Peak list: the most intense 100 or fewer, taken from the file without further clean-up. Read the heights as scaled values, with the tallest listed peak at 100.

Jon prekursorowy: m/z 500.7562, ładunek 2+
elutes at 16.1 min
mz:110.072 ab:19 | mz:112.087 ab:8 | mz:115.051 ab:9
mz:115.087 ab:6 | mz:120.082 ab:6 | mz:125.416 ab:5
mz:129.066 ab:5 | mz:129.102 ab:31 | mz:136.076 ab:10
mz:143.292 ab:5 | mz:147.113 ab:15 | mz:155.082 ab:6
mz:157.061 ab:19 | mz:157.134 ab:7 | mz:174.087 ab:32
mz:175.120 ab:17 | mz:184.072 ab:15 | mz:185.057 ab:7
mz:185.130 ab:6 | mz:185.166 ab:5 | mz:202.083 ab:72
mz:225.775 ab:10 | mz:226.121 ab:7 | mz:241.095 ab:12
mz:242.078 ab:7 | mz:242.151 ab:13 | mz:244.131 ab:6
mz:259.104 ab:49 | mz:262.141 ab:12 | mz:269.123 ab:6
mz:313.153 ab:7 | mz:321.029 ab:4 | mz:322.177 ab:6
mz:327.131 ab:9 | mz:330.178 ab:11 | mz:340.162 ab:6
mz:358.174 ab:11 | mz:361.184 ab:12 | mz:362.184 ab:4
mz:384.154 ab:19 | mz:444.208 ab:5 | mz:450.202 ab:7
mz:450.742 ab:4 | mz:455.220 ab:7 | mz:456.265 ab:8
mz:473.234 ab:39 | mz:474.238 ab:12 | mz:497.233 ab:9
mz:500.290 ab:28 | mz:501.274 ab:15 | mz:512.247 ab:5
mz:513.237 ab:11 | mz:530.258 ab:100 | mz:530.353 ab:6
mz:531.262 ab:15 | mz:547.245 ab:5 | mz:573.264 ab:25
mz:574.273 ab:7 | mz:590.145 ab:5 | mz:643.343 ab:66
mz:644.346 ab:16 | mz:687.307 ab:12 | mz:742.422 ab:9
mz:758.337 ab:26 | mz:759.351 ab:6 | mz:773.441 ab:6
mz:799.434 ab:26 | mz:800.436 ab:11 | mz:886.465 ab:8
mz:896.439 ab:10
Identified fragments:
  129.10 y1-H2O+
  147.11 y1+
  155.08 internal GP
  174.09 a2+
  184.07 b2-H2O+
  185.06 b2-NH3+
  202.08 b2+
  241.10 b3-H2O+
  242.08 b3-NH3+
  244.13 y2-H2O+
  259.10 b3+
  262.14 y2+
  269.12 internal GPN
  322.18 y6++
  327.13 internal PND
  330.18 a4+
  340.16 b4-H2O+
  358.17 b4+
  384.15 internal GPND
  455.22 y4-H2O+
  473.23 y4+
  474.24 y4+ isotope
  512.25 y5-H2O+
  513.24 y5-NH3+
  530.26 y5+
  531.26 y5+ isotope
  643.34 y6+
  644.35 y6+ isotope
  799.43 y8+
  800.44 y8+ isotope
  886.47 y9+
Candidate sequences:
1) NSGVIGPNDK [very high]
Monoisotopic mass: 999.4985 Da | Precursor mass error: -0.7 ppm | Matched intensity: 63% | Cleavages seen: 8 of 9 | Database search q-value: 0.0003 | Observed mass: 999.498 Da | Stretches of unproven order: P7-N8

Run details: Proteolytic enzyme: trypsin. Fragmentation was carried out by HCD.